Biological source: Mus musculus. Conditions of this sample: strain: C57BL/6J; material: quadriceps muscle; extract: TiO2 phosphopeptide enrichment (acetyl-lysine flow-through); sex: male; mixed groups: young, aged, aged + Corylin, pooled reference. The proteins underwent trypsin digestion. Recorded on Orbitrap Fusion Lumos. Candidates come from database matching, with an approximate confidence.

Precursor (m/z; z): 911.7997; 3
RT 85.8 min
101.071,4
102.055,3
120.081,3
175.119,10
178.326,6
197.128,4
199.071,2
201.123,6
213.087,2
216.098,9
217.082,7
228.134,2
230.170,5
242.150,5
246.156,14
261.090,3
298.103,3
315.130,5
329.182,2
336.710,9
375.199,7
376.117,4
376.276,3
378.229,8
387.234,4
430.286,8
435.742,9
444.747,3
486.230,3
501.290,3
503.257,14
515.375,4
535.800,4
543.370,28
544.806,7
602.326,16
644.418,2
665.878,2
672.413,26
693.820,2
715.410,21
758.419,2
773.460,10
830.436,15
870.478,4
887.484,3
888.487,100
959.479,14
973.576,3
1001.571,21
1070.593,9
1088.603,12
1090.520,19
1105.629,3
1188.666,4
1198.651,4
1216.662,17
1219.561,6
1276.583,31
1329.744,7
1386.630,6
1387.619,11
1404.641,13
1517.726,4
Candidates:
  (tmt)-K(lac)LETDISQIQGEMEDIVQEAR	likely
Precursor neutral mass: 2732.377 Da
Interpreted peaks:
101.071,4 "imm. Q"
102.055,3 "imm. E"
120.081,3 "unassigned"
175.119,10 "y1"
178.326,6 "unassigned"
197.128,4 "unassigned"
199.071,2 "internal TD-H2O"
201.123,6 "internal IS"
213.087,2 "unassigned"
216.098,9 "internal SQ"
217.082,7 "internal TD"
228.134,2 "internal VQ"
230.170,5 "intact tag"
242.150,5 "internal QI"
246.156,14 "y2"
261.090,3 "internal EM"
298.103,3 "unassigned"
315.130,5 "internal QGE"
329.182,2 "internal ISQ"
336.710,9 "b3^2+"
375.199,7 "y3"
376.117,4 "internal MED"
376.276,3 "unassigned"
378.229,8 "b4-H2O^2+"
387.234,4 "b4^2+"
430.286,8 "b1"
435.742,9 "b5-H2O^2+"
444.747,3 "b5^2+"
486.230,3 "y4-NH3"
501.290,3 "b6^2+"
503.257,14 "y4"
515.375,4 "a2"
535.800,4 "b7-H2O^2+"
543.370,28 "b2"
544.806,7 "b7^2+"
602.326,16 "y5"
644.418,2 "a3"
665.878,2 "unassigned"
672.413,26 "b3"
693.820,2 "y12-H2O^2+"
715.410,21 "y6"
758.419,2 "unassigned"
773.460,10 "b4"
830.436,15 "y7"
870.478,4 "b5-H2O"
887.484,3 "unassigned"
888.487,100 "b5"
959.479,14 "y8"
973.576,3 "a6"
1001.571,21 "b6"
1070.593,9 "b7-H2O"
1088.603,12 "b7"
1090.520,19 "y9"
1105.629,3 "unassigned"
1188.666,4 "a8"
1198.651,4 "b8-H2O"
1216.662,17 "b8"
1219.561,6 "y10"
1276.583,31 "y11"
1329.744,7 "b9"
1386.630,6 "y12-H2O"
1387.619,11 "y12-NH3"
1404.641,13 "y12"
1517.726,4 "y13"